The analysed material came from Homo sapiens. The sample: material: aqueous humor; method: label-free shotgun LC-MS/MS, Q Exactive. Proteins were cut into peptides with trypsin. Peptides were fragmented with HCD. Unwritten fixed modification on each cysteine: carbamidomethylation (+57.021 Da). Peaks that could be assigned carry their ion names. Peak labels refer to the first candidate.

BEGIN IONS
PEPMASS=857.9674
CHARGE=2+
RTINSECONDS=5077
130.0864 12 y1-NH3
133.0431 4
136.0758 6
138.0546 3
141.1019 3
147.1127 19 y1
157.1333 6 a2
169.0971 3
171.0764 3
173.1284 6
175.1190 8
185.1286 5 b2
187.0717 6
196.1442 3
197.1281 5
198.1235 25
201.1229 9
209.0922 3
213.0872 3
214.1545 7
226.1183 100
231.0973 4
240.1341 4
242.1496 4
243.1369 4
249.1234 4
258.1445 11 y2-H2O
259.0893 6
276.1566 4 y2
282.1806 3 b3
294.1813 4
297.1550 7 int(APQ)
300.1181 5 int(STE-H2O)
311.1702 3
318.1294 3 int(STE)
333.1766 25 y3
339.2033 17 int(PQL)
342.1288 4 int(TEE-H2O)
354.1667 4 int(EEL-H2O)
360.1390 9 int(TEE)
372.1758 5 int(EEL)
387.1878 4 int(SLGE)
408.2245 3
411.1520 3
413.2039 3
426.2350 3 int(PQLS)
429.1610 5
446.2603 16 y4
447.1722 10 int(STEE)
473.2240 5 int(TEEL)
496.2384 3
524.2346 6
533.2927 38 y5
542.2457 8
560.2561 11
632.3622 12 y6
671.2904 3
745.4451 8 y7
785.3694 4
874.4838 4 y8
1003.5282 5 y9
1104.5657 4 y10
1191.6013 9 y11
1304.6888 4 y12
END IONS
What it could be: {"IAPQLSTEELVSLGEK selected as M+1": 0.90}
Elemental formula: C75H128N18O27
Monoisotopic mass: 1712.9196 Da
Matched intensity: 48%
Bond coverage: 14 of 15
Species: Homo sapiens
Neutral mass: 1713.920 Da (M+1 peak)